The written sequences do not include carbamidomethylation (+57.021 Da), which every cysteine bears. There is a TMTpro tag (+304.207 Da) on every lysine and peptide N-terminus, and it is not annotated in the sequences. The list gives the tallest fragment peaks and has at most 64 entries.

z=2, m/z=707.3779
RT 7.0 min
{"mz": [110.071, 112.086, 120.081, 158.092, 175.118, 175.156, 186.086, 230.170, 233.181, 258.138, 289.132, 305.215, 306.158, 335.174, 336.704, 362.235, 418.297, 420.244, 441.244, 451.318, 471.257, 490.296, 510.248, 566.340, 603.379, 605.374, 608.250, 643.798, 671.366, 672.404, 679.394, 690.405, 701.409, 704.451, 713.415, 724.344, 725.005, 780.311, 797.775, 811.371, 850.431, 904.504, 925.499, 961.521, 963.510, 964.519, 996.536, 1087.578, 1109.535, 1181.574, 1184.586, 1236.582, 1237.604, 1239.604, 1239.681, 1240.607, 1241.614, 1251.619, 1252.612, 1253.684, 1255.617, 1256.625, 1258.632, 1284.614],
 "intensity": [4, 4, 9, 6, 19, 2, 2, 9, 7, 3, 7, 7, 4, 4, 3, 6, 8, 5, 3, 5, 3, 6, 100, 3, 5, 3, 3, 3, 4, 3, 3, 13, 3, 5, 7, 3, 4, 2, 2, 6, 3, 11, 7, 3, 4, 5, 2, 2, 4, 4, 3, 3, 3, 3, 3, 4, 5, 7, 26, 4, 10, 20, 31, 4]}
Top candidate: GQISVDGFMR
Certainty: almost certain
Molecular formula: C55[13C]7H101N15[15N]2O18S
Precursor mass error: +0.4 ppm
Matched intensity: 46%
Backbone bonds with an ion: 8 of 9
From protein: 1-phosphatidylinositol 4,5-bisphosphate phosphodiesterase beta-1 (PLCB1, Q9NQ66)
Residues: 288-297
Species: Homo sapiens
Precursor neutral mass: 1412.741 Da
Order taken from the database: V5-D6
Ions assigned: 112.086 immonium R-NH3 | 120.081 immonium F | 158.092 y1-NH3 | 175.118 y1 | 289.132 y2-NH3 | 305.215 whole tag | 306.158 y2 | 362.235 b1 | 490.296 b2 | 510.248 y4 | 603.379 b3 | 608.250 y5-NH3 | 672.404 b4-H2O | 690.405 b4 | 724.344 y6 | 811.371 y7 | 904.504 b6 | 961.521 b7

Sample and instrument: Biological source: Homo sapiens. The sample: run type: fraction series; material: spinal cord tissue; extract: high-pH reversed-phase peptide fraction; fraction: 86. Cleaved with trypsin. Recorded with HCD fragmentation (instrument: Orbitrap Astral).